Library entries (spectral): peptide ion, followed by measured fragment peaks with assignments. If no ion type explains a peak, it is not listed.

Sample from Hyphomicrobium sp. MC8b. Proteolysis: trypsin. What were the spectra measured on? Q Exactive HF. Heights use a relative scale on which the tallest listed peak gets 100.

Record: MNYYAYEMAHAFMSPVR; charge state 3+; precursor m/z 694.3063
-----
175.119 <68> = y1;
207.113 <36> = int YA-CO;
209.103 <27> = int AH;
229.063 <27> = b2-NH3;
235.106 <34> = int YA;
246.091 <90> = b2;
293.113 <27> = int YE;
299.138 <33> = int YY-CO;
327.133 <23> = int YY;
354.213 <21> = y3-NH3;
398.169 <20> = int YYA;
472.739 <23> = y8++;
589.309 <21> = y5;
736.379 <73> = y6;
807.418 <100> = y7;
944.476 <62> = y8;
1015.514 <54> = y9;
1146.556 <49> = y10;
1275.585 <35> = y11;
1438.644 <21> = y12
-----
Est. probability: 0.99

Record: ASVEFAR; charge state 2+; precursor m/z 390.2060
-----
60.045 <3> = S immonium;
72.081 <100> = V immonium;
102.055 <3> = E immonium;
120.081 <14> = F immonium;
131.081 <27> = a2;
158.092 <13> = y1-NH3;
159.076 <15> = b2;
159.113 <29> = int SV-CO;
175.119 <41> = y1;
187.108 <8> = int SV;
219.113 <7> = int FA;
229.131 <12> = y2-NH3;
240.134 <8> = b3-H2O;
246.155 <8> = y2;
376.195 <7> = y3-NH3;
393.224 <39> = y3;
504.257 <9> = y4-H2O;
522.268 <47> = y4;
621.334 <15> = y5;
708.369 <4> = y6
-----
Est. probability: 0.99